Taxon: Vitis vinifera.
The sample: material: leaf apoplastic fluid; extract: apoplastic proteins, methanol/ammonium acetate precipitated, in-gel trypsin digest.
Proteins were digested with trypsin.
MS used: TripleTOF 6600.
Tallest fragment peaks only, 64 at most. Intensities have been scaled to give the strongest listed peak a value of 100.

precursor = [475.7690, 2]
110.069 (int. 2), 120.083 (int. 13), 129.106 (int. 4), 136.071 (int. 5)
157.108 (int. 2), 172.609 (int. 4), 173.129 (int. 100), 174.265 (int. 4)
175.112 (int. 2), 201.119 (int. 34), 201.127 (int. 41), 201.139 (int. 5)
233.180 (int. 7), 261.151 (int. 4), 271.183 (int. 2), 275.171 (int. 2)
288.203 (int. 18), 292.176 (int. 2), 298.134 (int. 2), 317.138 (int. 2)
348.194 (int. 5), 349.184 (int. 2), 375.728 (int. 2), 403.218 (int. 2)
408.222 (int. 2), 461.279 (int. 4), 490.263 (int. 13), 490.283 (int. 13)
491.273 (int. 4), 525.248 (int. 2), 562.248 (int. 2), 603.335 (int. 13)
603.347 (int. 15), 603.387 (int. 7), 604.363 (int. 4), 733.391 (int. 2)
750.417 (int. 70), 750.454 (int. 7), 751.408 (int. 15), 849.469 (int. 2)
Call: TVFLSDLR
Match confidence: 99%
PTMs: none; Monoisotopic mass: 949.5233 Da; Mass error: +0.2 ppm; Matched intensity: 69%; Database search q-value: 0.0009
Peak identities:
* 288.20 = y2
* 490.26 = y4
* 603.35 = y5
* 750.42 = y6
* 849.47 = y7
* 201.13 = b2
* 348.19 = b3
* 461.28 = b4
* 157.11 = y1-H2O
* 271.18 = y2-NH3
* 733.39 = y6-NH3
* 173.13 = a2
* 120.08 = imm(F)
* 491.27 = y4 13C
* 751.41 = y6 13C